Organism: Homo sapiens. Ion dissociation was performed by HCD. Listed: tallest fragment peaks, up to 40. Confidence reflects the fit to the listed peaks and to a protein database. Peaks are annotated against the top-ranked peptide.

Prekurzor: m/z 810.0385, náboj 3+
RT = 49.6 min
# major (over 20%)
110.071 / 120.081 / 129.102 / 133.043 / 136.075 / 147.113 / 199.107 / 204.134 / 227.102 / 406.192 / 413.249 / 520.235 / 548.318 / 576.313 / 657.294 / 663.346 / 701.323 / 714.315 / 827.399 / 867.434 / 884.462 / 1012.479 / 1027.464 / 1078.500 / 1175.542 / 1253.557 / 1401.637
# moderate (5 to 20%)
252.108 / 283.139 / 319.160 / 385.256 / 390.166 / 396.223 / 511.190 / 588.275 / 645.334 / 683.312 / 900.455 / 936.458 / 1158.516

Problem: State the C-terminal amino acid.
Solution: Lysine, written K.

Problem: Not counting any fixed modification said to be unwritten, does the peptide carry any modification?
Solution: Yes. Mods: carbamidomethylation on C9.

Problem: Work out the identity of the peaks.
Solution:
110.071,immonium H
120.081,immonium F
129.102,y1-H2O
133.043,immonium C(cam)
136.075,immonium Y
147.113,y1
199.107,PE-CO internal
204.134,y2
227.102,PE internal
252.108,y5-NH3++
283.139,b3-NH3
319.160,y3
385.256,a4
390.166,PEY internal
396.223,b4-NH3
406.192,y4
413.249,b4
520.235,y5
548.318,a5
576.313,b5
588.275,y11++
645.334,b6-H2O
657.294,y6
663.346,b6
701.323,y13++
714.315,y7
827.399,y8
867.434,b8
1012.479,y10
1027.464,b9
1158.516,y11-NH3
1175.542,y11
1253.557,b11
1401.637,y13

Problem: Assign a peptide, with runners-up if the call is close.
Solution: KGNLYSFGC[Carbamidomethyl]PEYGQLGHNSDGK
Conf.: almost certain
Next best: none close

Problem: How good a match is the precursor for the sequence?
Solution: The theoretical m/z is 810.0377, which gives an error of +1.0 ppm.

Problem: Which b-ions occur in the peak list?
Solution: b4, b5, b6, b8, b9 and b11.

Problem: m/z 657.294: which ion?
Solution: The peak at m/z 657.294 is assigned to y6, which represents the last 6 residues (HNSDGK), charge 1+.

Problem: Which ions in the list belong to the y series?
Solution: y1, y2, y3, y4, y5, y6, y7, y8, y10, y11 and y13.